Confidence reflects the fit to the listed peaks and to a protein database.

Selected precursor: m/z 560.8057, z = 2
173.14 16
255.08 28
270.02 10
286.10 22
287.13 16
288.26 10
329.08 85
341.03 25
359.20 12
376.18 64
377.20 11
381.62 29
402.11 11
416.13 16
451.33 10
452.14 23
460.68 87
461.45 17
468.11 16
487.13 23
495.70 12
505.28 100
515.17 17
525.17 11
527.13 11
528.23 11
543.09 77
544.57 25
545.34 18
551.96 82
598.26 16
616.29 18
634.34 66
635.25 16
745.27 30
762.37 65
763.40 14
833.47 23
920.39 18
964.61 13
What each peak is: 376.18 [y1] | 505.28 [y2] | 634.34 [y3] | 762.37 [y4] | 381.62 [y4^2] | 833.47 [y5] | 920.39 [y6] | 460.68 [y6^2] | 487.13 [b5] | 616.29 [b6] | 745.27 [b7] | 270.02 [b3-H2O] | 598.26 [b6-H2O] | 173.14 [a2] | 359.20 [b4 or y1-NH3] | 551.96 [prec-H2O^2] | 377.20 [y1 isotope] | 635.25 [y3 isotope] | 763.40 [y4 isotope]
Assignment: SLSAQEEK[+229.1629]
Estimated probability: 99%
Runners-up: none close
Modified residues: a TMT 6/10/11-plex tag on K8 | Chemical formula: C44[13C]4H82N11[15N]O18 | Calculated mass: 1119.5975 Da | Error: -0.5 ppm | Matched intensity: 60% | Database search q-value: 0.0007 | Protein: Spectrin alpha chain, non-erythrocytic 1 (SPTAN1, Q13813) | Organism: Homo sapiens | Measured neutral mass: 1119.597 Da

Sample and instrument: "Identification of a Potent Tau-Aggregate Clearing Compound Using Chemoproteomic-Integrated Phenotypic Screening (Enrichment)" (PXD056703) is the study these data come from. Sample: Homo sapiens. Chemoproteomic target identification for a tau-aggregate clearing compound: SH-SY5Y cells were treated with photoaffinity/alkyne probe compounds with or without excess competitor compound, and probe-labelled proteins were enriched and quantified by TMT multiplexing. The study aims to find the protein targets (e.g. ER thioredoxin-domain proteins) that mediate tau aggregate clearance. Conditions of this sample: strain: SH-SY5Y; material: cell lysate; extract: streptavidin enrichment of probe-labelled proteins. Protease used: trypsin. Mass spectrometer Orbitrap Fusion Lumos, fragmentation CID. Fragments were measured at unit resolution, so match them within 0.5 m/z.